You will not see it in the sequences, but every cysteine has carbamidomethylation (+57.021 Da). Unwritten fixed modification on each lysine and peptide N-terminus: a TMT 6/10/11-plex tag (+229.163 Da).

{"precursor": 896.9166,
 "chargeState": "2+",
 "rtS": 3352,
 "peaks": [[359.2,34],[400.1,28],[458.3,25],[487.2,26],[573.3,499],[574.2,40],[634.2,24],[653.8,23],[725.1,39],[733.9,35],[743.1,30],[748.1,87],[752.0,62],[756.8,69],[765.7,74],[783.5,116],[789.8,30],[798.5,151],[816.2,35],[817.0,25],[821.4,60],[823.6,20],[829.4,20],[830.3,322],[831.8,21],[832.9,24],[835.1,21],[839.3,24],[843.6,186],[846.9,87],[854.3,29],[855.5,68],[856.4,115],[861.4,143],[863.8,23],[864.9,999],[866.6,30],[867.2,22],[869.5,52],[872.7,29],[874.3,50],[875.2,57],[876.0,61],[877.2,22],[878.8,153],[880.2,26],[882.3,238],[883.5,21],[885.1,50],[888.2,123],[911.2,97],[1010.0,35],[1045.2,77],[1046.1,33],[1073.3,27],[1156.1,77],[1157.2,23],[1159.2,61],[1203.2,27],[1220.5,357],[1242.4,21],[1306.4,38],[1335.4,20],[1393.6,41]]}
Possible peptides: {"EVDPLVYNM(ox)SHED": "confident"}
Mods: oxidation on M9
Formula: C74[13C]4H118N17[15N]O28S
Theoretical neutral mass: 1791.8188 Da
Matched intensity: 36%
Bonds covered: 10 of 12
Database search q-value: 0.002
Source protein: 26S proteasome regulatory subunit 10B (PSMC6, P62333)
Protein positions: 114-126
Organism: Homo sapiens
Peptide ends: one end was not made by the enzyme
Stretches of unproven order: P4-L5, H11-E12
Labelled peaks:
400.1  y3
487.2  y4
634.2  y5
748.1  y6
911.2  y7
1220.5  y10
1335.4  y11
359.2  b1
458.3  b2
573.3  b3
783.5  b5
882.3  b6
1306.4  b9
1393.6  b10
830.3  b12(2+)
574.2  b3 M+1

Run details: Sample source (organism): Homo sapiens. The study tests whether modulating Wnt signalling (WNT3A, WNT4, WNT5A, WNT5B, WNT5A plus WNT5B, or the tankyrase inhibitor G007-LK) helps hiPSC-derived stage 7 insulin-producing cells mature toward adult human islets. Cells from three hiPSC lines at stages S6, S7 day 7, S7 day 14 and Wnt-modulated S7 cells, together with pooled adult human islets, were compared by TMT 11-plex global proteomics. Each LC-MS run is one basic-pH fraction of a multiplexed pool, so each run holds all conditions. The sample: run type: fraction series; material: hiPSC-derived pancreatic endocrine cells and adult pancreatic islets (mixed in TMT pool); extract: basic pH reversed-phase peptide fraction. Protein digestion was performed with trypsin. Tandem mass spectra were obtained on Orbitrap Fusion by means of CID fragmentation. Fragment m/z values are accurate only to about 0.5.